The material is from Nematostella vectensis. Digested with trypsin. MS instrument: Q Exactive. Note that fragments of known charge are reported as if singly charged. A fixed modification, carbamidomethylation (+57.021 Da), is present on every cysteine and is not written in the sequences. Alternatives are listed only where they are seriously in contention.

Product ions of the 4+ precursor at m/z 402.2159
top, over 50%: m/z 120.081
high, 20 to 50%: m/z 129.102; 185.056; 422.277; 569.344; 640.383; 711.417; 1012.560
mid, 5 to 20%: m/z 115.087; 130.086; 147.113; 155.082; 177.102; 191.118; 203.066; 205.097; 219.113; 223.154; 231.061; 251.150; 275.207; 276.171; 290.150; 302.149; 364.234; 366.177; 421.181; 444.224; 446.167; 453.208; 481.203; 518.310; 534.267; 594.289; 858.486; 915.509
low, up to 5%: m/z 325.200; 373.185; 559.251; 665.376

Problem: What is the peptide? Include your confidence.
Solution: {"DDIHLPGFAAFFKK": "confident"}

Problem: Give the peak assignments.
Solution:
Imm-F: 120.081
y1-H2O: 129.102
y1-NH3: 130.086
y1: 147.113
int(PG): 155.082
int(GF-CO): 177.102
int(FA-CO): 191.118
a2: 203.066
int(GF): 205.097
int(FA): 219.113
int(IH-CO): 223.154
b2: 231.061
int(IH): 251.150
y2: 275.207
int(FK): 276.171
int(FAA): 290.150
int(PGF): 302.149
int(IHL): 364.234
int(DIH): 366.177
int(PGFA): 373.185
y3: 422.277
int(PGFAA): 444.224
a4: 453.208
b4: 481.203
y4: 569.344
b5: 594.289
y5: 640.383
y6: 711.417
y7: 858.486
y8: 915.509
y9: 1012.560

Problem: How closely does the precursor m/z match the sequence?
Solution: Taking 402.2161 as the calculated m/z, the error equals -0.4 ppm.

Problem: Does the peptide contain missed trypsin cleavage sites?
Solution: 1; cleavage was missed after K13.